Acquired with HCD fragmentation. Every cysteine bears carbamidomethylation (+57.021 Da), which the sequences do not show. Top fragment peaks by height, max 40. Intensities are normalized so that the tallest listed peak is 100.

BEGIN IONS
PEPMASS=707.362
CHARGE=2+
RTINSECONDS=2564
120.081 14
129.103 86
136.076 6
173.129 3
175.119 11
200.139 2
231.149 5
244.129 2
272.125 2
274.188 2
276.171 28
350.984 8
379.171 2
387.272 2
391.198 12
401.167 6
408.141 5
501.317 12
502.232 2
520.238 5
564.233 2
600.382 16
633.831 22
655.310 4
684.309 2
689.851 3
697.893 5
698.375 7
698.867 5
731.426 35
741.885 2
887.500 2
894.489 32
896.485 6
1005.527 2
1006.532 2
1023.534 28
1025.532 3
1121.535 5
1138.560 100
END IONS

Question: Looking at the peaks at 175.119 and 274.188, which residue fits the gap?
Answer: Measured gap 99.069 versus residue mass 99.068: a match to valine (V).

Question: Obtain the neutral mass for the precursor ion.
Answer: From (m/z − 1.00728) × 2 we get 1412.709 Da.

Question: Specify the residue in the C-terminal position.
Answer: It is arginine (R).

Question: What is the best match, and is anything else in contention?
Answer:
#1 FKDEYMVNLVR - 99%

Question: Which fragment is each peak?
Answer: [(120.081, "imm(F)"), (136.076, "imm(Y)"), (175.119, "y1"), (244.129, "internal KD"), (274.188, "y2"), (276.171, "b2"), (387.272, "y3"), (391.198, "b3"), (408.141, "internal DEY"), (501.317, "y4"), (502.232, "b4-H2O"), (520.238, "b4"), (600.382, "y5"), (633.831, "y10^2"), (731.426, "y6"), (894.489, "y7"), (1005.527, "y8-H2O"), (1006.532, "y8-H2O+i"), (1023.534, "y8"), (1121.535, "y9-NH3"), (1138.560, "y9")]

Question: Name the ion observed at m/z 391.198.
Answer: The signal at m/z 391.198 is annotated b3: the first 3 residues (FKD), charge 1+.